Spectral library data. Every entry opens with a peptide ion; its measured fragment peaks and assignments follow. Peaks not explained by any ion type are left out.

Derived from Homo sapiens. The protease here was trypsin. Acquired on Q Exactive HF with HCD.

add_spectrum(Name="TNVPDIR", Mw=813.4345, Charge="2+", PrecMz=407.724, productMz=np.array([70.066, 72.082, 74.061, 86.097, 87.056, 88.040, 158.093, 175.120, 186.124, 188.103, 198.088, 199.072, 213.088, 214.119, 216.099, 250.646, 271.178, 288.204, 315.167, 403.230, 483.258, 500.284, 599.353]), h=np.array([10, 26, 31, 14, 3, 7, 2, 18, 47, 7, 4, 5, 3, 19, 100, 8, 3, 93, 6, 8, 3, 48, 10]), ion=["immonium P", "immonium V", "a_1", "immonium L/I", "immonium N", "immonium D", "y_1-NH3", "y_1", "internal-NV-CO", "a_2", "b_2-H2O", "b_2-NH3", "internal-PD", "internal-NV", "b_2", "y_4++", "y_2-NH3", "y_2", "b_3", "y_3", "y_4-NH3", "y_4", "y_5"])
Estimated probability: 0.99

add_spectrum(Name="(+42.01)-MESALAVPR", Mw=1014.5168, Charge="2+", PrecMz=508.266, productMz=np.array([72.082, 84.045, 86.097, 102.056, 104.054, 146.064, 157.135, 158.093, 159.077, 174.059, 175.119, 185.130, 189.088, 199.072, 217.082, 255.147, 270.109, 272.172, 278.186, 288.121, 303.102, 343.197, 362.139, 371.241, 372.123, 390.135, 442.279, 443.161, 461.172, 555.363, 574.254, 626.401, 713.433, 824.465, 842.477]), h=np.array([7, 10, 31, 45, 23, 44, 5, 2, 2, 51, 16, 5, 2, 21, 4, 18, 9, 56, 4, 5, 28, 2, 3, 40, 56, 12, 100, 46, 17, 94, 10, 42, 66, 9, 24]), ion=["immonium V", "immonium E-H2O", "immonium L/I", "immonium E", "immonium M", "a_1", "internal-AL-CO", "y_1-NH3", "internal-SA", "b_1", "y_1", "internal-AL", "internal-ES-CO", "internal-ES-H2O", "internal-ES", "y_2-NH3", "internal-ESA-H2O", "y_2", "y_5++", "internal-ESA", "b_2", "internal-SALA", "a_3", "y_3", "b_3-H2O", "b_3", "y_4", "b_4-H2O", "b_4", "y_5", "b_5", "y_6", "y_7", "y_8-H2O", "y_8"])
Estimated probability: 0.99

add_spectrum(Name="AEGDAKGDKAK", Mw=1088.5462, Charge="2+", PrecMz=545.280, productMz=np.array([84.082, 102.056, 129.103, 130.087, 147.113, 173.093, 200.139, 201.088, 218.151, 258.109, 328.233, 346.245, 355.123, 359.217, 372.188, 373.135, 416.176, 416.729, 426.160, 436.233, 444.172, 445.241, 472.230, 500.758, 509.761, 518.294, 536.275, 646.388, 717.423, 744.316, 832.457, 871.458, 872.411, 889.475, 925.438, 943.447]), h=np.array([38, 10, 100, 28, 50, 84, 16, 66, 31, 9, 6, 26, 10, 26, 13, 17, 6, 6, 9, 17, 11, 82, 8, 22, 39, 43, 48, 21, 35, 19, 9, 9, 15, 65, 17, 22]), ion=["immonium K-NH3", "immonium E", "y_1-H2O", "y_1-NH3", "y_1", "a_2", "y_2-H2O", "b_2", "y_2", "b_3", "y_3-H2O", "y_3", "b_4-H2O", "y_7++", "internal-GDAK", "b_4", "a_5", "y_8++", "b_5-H2O", "y_9-H2O++", "b_5", "y_9++", "b_10++", "y_10-H2O++", "y_10++", "y_5", "precursor-H2O++", "y_6", "y_7", "b_8", "y_8", "y_9-H2O", "b_9", "y_9", "b_10-H2O", "b_10"])
Estimated probability: 0.99